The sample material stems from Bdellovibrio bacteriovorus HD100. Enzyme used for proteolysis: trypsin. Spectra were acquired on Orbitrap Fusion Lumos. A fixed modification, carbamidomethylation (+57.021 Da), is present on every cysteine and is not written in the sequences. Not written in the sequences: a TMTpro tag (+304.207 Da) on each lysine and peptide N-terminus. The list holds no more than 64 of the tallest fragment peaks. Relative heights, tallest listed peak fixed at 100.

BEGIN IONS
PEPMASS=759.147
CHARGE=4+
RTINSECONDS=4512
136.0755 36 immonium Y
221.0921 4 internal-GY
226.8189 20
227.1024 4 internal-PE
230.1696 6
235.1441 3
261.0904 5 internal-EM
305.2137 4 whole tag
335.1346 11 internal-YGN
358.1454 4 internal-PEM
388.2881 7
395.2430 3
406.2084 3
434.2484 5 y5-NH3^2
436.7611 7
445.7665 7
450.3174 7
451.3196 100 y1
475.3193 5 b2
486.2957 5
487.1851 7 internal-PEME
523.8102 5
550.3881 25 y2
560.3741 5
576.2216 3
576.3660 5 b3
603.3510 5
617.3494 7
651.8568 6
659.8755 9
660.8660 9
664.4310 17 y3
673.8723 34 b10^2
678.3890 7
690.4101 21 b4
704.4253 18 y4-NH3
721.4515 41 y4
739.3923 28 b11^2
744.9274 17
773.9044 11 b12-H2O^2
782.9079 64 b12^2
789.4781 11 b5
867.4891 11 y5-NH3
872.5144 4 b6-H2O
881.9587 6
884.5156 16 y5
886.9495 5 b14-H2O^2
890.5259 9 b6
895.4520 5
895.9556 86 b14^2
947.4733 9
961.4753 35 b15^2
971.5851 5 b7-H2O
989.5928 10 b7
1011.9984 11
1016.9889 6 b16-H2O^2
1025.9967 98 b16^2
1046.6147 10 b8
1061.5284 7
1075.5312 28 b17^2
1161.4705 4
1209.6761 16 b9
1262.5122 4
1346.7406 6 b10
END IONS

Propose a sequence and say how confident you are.
GLTNVTVGYHMSPEMEVYGNVK (confident)

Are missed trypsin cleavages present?
None were missed.

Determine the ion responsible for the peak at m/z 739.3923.
Ion b11^2 is the peak at m/z 739.3923: the first 11 residues (GLTNVTVGYHM), charge 2+.